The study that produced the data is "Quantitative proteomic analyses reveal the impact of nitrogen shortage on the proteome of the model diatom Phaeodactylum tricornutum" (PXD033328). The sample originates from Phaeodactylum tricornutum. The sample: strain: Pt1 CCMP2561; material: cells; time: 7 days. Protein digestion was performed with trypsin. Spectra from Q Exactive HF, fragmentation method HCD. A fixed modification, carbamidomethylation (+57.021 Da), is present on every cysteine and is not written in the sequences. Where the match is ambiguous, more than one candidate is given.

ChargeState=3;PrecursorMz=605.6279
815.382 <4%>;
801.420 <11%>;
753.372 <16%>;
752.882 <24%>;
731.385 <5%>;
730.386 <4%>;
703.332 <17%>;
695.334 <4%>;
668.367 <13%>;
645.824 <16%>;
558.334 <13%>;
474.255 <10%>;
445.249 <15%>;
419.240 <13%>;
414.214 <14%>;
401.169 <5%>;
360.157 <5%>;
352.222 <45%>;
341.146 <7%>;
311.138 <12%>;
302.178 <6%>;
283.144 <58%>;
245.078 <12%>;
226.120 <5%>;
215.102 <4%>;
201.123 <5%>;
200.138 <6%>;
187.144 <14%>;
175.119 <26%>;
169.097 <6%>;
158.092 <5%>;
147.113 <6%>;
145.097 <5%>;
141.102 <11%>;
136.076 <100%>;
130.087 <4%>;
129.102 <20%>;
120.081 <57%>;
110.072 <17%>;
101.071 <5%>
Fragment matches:
y1 +R 175.12
y3 +PF 419.24
y5++ +KR 352.22
y7++ +ED 474.26
y10++ +EVD 645.82
y11++ +D 703.33
b2 +YF 311.14
y1-NH3 158.09
a2 283.14
int VD 215.10
int DE 245.08
F immonium 120.08
Y immonium 136.08
Assignment: YFVDEVDEDKRPFR
Assignment confidence: almost certain, 99%
Could also be: none in contention
PTMs: none
Chemical formula: C82H119N21O26
Calculated monoisotopic mass: 1813.8635 Da
Mass error: -0.9 ppm
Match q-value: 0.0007
Species: Phaeodactylum tricornutum
Neutral mass: 1813.862 Da
Order not fixed by the main ion series: Y1-F2, E5-D7, E8-D9, K10-R11, P12-F13
Likely also present: YLHPSTDVPAGDIGVGGR (3+, m/z 604.31): b3 414.21, y5 445.25, y6 558.33, y8 730.39, y9 801.42